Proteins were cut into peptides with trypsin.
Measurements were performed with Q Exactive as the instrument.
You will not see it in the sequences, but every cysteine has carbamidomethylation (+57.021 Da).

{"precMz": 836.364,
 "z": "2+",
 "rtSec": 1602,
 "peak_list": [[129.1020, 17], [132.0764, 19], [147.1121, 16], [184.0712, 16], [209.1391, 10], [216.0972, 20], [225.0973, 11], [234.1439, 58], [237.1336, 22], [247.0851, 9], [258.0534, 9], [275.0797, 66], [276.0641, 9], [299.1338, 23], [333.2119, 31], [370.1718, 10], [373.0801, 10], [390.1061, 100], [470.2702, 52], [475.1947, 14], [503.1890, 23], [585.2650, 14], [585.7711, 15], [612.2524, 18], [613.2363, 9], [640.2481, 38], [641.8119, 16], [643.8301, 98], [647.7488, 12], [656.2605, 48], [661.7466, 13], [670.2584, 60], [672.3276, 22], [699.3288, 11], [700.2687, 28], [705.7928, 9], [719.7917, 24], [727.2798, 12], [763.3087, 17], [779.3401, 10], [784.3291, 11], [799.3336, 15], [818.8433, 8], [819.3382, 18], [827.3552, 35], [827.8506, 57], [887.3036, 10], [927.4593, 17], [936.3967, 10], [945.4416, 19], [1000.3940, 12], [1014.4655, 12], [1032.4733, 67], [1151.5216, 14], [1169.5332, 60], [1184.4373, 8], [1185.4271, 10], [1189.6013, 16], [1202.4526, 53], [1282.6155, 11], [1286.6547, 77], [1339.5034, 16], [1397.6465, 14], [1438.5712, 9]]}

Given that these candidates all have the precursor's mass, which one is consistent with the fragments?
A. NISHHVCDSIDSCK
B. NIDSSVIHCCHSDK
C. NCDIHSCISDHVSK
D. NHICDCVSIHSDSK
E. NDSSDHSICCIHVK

Candidate C, NCDIHSCISDHVSK. Tally of matched b and y ions: 3 for A, 4 for B, 27 for C, 8 for D and 3 for E.

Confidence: confident, 99%
Fragment ions: y1-H2O = 129.1020, y1 = 147.1121, int. HV-CO = 209.1391, int. HS = 225.0973, y2 = 234.1439, int. HV = 237.1336, a2 = 247.0851, b2-NH3 = 258.0534, b2 = 275.0797, int. CD = 276.0641, y3 = 333.2119, b3-NH3 = 373.0801, b3 = 390.1061, y4 = 470.2702, a4 = 475.1947, b4 = 503.1890, y10^2 = 585.2650, y10^2+i = 585.7711, a5 = 612.2524, b5 = 640.2481, y11^2 = 641.8119, b11-NH3^2 = 661.7466, b11^2 = 670.2584, y6 = 672.3276, y12^2 = 699.3288, b12^2 = 719.7917, b6 = 727.2798, b13^2 = 763.3087, y13^2 = 779.3401, prec-H2O^2 = 827.3552, prec-NH3^2 = 827.8506, b7 = 887.3036, y8 = 945.4416, b8 = 1000.3940, y9-H2O = 1014.4655, y9 = 1032.4733, y10-H2O = 1151.5216, y10 = 1169.5332, b10-H2O = 1184.4373, b10-NH3 = 1185.4271, b10 = 1202.4526, y11 = 1282.6155, b11 = 1339.5034, y12 = 1397.6465, b12 = 1438.5712